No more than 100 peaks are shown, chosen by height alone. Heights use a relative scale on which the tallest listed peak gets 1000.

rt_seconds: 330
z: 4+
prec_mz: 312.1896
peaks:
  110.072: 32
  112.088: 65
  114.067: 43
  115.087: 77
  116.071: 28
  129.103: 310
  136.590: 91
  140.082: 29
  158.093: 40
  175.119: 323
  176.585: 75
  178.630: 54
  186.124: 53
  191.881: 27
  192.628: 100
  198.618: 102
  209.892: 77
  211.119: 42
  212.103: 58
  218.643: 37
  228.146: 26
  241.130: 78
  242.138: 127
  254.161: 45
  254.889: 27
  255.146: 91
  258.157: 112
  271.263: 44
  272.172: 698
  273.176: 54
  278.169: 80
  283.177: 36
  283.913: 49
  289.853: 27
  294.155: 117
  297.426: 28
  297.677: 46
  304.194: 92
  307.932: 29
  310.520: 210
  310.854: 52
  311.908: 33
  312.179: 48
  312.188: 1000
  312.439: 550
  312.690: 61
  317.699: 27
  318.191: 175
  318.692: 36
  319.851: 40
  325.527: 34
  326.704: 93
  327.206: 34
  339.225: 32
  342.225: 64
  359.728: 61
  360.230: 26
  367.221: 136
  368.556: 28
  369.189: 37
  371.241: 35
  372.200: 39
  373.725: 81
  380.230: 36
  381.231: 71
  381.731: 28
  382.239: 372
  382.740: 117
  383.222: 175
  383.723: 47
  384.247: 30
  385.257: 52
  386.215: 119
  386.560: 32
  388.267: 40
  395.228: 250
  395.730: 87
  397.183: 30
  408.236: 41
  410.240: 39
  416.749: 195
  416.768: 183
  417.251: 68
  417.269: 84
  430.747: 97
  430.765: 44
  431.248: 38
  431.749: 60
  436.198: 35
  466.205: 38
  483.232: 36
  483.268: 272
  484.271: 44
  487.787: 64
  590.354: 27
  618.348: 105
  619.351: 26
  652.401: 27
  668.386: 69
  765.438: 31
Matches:
* ARRPPGKPNPR, probability 99%
PTMs: none; Formula: C53H92N22O13; Mass error: +6.3 ppm; Cleavages seen: 9 of 10; Observed mass: 1244.729 Da; Order not shown by the fragments: A1-R2
Explained peaks:
y1 175.119
y2 272.172
y2^2 136.590
y3 386.215
y4 483.268
y4^2 242.138
y6 668.386
y7 765.438
y7^2 383.222
b2 228.146
b3 384.247
b3^2 192.628
b6^2 318.191
b7^2 382.239
b8^2 430.765
b9^2 487.787
b9^3 325.527
y1-17 158.093
y2-18 254.161
y2-17 255.146
y3-17 369.189
b2-17 211.119
b3-17 367.221
b6-17 618.348
b7-17^2 373.725
p-17^4 307.932
p^4 312.188
GK internal 186.124
PN internal 212.103
PGK internal 283.177
PPGK internal 380.230
RPPG internal 408.236
imm. R-17 112.088
y2 13C 273.176
p^4 13C 312.439
p^4 13C2 312.690
b6^2 13C 318.692
b7^2 13C 382.740
y7^2 13C 383.723
y4 13C 484.271
b6-17 13C 619.351

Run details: The sample comes from Homo sapiens. The sample: strain: HEK293; material: cells; fraction: 06. The peptides come from proteins digested with trypsin. Frag. method: HCD.